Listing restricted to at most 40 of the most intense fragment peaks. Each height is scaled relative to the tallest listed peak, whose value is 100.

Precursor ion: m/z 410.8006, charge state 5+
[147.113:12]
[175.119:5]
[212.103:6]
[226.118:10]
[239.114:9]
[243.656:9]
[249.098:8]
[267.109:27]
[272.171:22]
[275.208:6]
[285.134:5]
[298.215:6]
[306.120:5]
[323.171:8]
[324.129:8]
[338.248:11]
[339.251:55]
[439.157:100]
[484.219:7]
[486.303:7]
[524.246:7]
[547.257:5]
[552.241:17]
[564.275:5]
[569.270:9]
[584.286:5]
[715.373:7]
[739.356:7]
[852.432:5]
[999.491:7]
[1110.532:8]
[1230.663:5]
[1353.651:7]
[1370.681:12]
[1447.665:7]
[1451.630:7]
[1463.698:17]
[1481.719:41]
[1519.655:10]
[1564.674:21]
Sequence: HEGDLQDKQFHDNPNKK
Confidence: firm, 99%
Theoretical neutral mass: 2048.9664 Da | Precursor error: +0.1 ppm | Cleavages seen: 12 of 16 | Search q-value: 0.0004 | Protein match: Uncharacterized protein (NEMVEDRAFT_v1g245778, A7SJY6) | Position in protein: 315-331 | Precursor neutral mass: 2048.967 Da | Residues the ladder does not order: H1-E2, D7-Q9, P14-N15
Interpreted peaks:
y1: 147.113
y2: 275.208
y4: 486.303
y4++: 243.656
y6: 715.373
y7: 852.432
y8: 999.491
y11: 1370.681
b2: 267.109
b3: 324.129
b4: 439.157
b5: 552.241
b12+++: 484.219
b13: 1564.674
y9-NH3: 1110.532
y11-NH3: 1353.651
y12-NH3: 1481.719
b2-H2O: 249.098
b3-H2O: 306.120
a2: 239.114
a5: 524.246
internal NP: 212.103
internal FH: 285.134

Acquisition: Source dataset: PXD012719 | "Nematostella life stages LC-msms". Taxonomy: Nematostella vectensis. Digestion protease: trypsin. Spectra from Q Exactive. Note that fragments of known charge are reported as if singly charged.